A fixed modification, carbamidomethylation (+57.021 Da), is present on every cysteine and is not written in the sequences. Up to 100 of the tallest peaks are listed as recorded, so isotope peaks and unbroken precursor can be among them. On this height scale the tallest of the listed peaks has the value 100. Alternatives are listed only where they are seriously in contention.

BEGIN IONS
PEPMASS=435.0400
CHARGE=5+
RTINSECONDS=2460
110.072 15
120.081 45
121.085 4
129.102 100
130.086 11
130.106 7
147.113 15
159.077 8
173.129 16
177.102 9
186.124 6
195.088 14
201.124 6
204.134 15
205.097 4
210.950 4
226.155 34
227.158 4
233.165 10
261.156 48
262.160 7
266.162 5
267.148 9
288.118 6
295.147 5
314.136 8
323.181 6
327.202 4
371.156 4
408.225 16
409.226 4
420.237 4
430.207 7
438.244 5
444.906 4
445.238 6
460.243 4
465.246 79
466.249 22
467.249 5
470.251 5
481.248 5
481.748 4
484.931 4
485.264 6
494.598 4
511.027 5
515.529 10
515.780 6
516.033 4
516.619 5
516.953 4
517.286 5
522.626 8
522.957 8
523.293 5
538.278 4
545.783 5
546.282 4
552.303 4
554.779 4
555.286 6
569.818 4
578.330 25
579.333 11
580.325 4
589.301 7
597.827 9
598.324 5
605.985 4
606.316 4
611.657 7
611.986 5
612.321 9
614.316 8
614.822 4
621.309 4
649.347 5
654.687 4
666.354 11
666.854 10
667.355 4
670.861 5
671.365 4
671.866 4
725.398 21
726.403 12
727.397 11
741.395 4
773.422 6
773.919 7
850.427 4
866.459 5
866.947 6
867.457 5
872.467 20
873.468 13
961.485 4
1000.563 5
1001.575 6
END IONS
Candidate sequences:
#1 LPKTGETIHGHKFFIGFGGK [confident, 99%]
Modified residues: none
Chemical formula: C103H155N27O25
Monoisotopic mass: 2170.1687 Da
Precursor mass error: -2.4 ppm
Matched intensity: 72%
Organism: Homo sapiens
Measured neutral mass: 2170.164 Da
Order not shown by the fragments: L1-K3, G5-E6, G10-H11
Assignments:
| m/z | ion |
|---|---|
| 110.072 | imm H |
| 120.081 | imm F |
| 121.085 | imm F isotope |
| 129.102 | y1-H2O |
| 130.086 | y1-NH3 |
| 130.106 | y1-H2O isotope |
| 147.113 | y1 |
| 159.077 | internal TG |
| 177.102 | internal GF-CO |
| 186.124 | y2-H2O |
| 195.088 | internal HG |
| 204.134 | y2 |
| 205.097 | internal GF |
| 226.155 | internal PK |
| 227.158 | internal PK isotope |
| 261.156 | y3 |
| 262.160 | y3 isotope |
| 266.162 | internal HK |
| 267.148 | internal FF-CO |
| 288.118 | internal TGE |
| 295.147 | internal FF |
| 323.181 | internal GHK |
| 327.202 | internal PKT |
| 408.225 | y4 |
| 409.226 | y4 isotope |
| 460.243 | internal HGHK |
| 465.246 | y5 |
| 466.249 | y5 isotope |
| 467.249 | y5 2nd isotope |
| 470.251 | internal GHKF |
| 578.330 | y6 |
| 579.333 | y6 isotope |
| 597.827 | y11++ |
| 598.324 | y11++ isotope |
| 611.657 | y17+++ |
| 614.316 | internal PKTGET |
| 666.354 | y12++ |
| 666.854 | y12++ isotope |
| 667.355 | y12++ 2nd isotope |
| 725.398 | y7 |
| 726.403 | y7 isotope |
| 727.397 | b7 |
| 773.422 | y14++ |
| 773.919 | y14++ isotope |
| 866.459 | y16++ |
| 872.467 | y8 |
| 873.468 | y8 isotope |
| 1000.563 | y9 |

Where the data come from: The specimen is from Homo sapiens. Cleaved with trypsin. Fragmentation was done with HCD.